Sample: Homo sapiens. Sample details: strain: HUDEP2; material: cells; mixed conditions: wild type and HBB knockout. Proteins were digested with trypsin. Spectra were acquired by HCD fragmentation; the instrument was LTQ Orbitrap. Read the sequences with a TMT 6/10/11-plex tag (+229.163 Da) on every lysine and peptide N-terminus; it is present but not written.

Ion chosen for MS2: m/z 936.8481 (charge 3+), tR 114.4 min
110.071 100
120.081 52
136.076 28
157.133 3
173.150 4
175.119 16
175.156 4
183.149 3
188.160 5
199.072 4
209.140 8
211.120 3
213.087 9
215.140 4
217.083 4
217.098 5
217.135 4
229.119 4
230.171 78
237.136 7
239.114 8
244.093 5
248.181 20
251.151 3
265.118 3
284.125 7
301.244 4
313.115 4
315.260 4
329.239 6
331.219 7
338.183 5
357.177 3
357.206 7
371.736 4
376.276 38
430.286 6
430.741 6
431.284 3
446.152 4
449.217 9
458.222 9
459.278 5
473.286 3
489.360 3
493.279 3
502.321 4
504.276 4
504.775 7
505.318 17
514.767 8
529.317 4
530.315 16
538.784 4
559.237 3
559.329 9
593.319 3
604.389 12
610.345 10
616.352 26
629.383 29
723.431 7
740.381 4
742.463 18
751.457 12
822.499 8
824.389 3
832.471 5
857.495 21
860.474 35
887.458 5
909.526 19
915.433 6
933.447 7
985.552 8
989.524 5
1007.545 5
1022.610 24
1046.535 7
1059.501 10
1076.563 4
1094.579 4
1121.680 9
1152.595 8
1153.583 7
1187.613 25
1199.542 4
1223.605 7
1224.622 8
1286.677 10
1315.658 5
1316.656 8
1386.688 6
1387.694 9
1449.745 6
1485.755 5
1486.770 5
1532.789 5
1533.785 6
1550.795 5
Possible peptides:
1. TQAVLDQSDVYTHVLSAFVEK (confidence 99%)
PTMs: only the fixed ones; Elemental formula: C121[13C]8H204N28[15N]2O39; Error: +4.0 ppm; Matched intensity: 59%; Backbone bonds with an ion: 19 of 20; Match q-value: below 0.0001; Observed mass: 2807.522 Da
Peaks accounted for:
mz,ion
110.071,Imm-H
120.081,Imm-F
136.076,Imm-Y
209.140,int(HV-CO)
211.120,int(TH-CO)
229.119,int(LD)
230.171,tag ion
237.136,int(HV)
239.114,int(TH)
244.093,int(DQ)
265.118,int(YT)
331.219,b1
338.183,int(THV)
357.177,int(LDQ)
376.276,y1
431.284,a2
446.152,int(DQSD)
459.278,b2
502.321,a3
505.318,y2
530.315,b3
604.389,y3
629.383,b4
742.463,b5
751.457,y4
822.499,y5
857.495,b6
909.526,y6
985.552,b7
1022.610,y7
1121.680,y8
1187.613,b9
1286.677,b10
1449.745,b11
1532.789,b12-H2O
1533.785,b12-H2O isotope
1550.795,b12